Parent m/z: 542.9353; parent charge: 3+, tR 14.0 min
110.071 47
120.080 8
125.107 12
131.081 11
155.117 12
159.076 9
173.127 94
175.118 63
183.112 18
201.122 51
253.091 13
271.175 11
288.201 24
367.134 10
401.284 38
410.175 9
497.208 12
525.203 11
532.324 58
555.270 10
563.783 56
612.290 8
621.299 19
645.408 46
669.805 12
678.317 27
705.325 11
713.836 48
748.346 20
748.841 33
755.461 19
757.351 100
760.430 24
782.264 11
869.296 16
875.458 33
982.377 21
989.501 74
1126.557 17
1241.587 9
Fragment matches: 175.118 -> y1 +R, 288.201 -> y2 +I, 401.284 -> y3 +L, 532.324 -> y4 +M, 645.408 -> y5 +I, 760.430 -> y6 +D, 875.458 -> y7 +D, 989.501 -> y8 +N, 1126.557 -> y9 +H, 563.783 -> y9++, 1241.587 -> y10 +D, 621.299 -> y10++, 678.317 -> y11++ +N, 713.836 -> y12++ +A, 757.351 -> y13++ +S, 201.122 -> b2 +LS, 982.377 -> b9, 271.175 -> y2-NH3, 555.270 -> y9-NH3++, 612.290 -> y10-H2O++, 669.805 -> y11-NH3++, 705.325 -> y12-NH3++, 748.346 -> y13-H2O++, 748.841 -> y13-NH3++, 183.112 -> b2-H2O, 173.127 -> a2, 131.081 -> internal-SA-CO, 159.076 -> internal-SA, 253.091 -> internal-DH, 367.134 -> internal-NDH, 110.071 -> immonium H
Proposed sequence: LSANDHNDDIMLIR (99%)
PTMs: none | Molecular formula: C67H111N21O24S | Share of listed intensity explained: 90% | Protein's organism: Homo sapiens

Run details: The sample was sourced from Homo sapiens. Fragmentation was done with HCD.